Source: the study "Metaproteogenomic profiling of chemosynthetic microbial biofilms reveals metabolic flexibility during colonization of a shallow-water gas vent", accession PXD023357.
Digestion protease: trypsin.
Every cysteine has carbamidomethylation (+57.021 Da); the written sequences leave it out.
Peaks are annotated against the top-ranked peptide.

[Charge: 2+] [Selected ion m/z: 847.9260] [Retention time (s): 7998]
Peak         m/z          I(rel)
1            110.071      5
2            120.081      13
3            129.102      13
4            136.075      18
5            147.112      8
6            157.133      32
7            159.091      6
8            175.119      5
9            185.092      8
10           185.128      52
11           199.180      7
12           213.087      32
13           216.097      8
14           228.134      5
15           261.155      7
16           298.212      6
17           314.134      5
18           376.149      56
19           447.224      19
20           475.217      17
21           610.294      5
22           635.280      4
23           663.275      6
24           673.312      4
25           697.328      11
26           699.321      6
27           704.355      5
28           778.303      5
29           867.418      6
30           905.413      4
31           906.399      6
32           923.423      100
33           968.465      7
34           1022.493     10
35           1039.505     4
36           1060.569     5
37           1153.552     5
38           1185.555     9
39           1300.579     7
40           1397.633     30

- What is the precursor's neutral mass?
  The expression (m/z − 1.00728) × 2 evaluates to 1693.837 Da.

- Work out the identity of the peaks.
    129.102 y1-H2O
  136.075 imm(Y)
  147.112 y1
  157.133 a2
  159.091 imm(W)
  185.092 internal PD-CO
  185.128 b2
  213.087 internal PD
  261.155 y2
  298.212 b3
  314.134 internal PES
  376.149 internal PDY
  475.217 internal PDYV
  610.294 y4
  663.275 internal PESYW
  697.328 y5
  699.321 y11²⁺
  905.413 y7-H2O
  906.399 y7-NH3
  923.423 y7
  1022.493 y8
  1185.555 y9
  1300.579 y10
  1397.633 y11

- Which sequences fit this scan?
  * AIIPDYVPESYWNK	0.99

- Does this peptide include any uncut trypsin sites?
  No site was missed.

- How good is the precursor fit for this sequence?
  Calculation gives m/z 847.9249, hence an error of +1.3 ppm.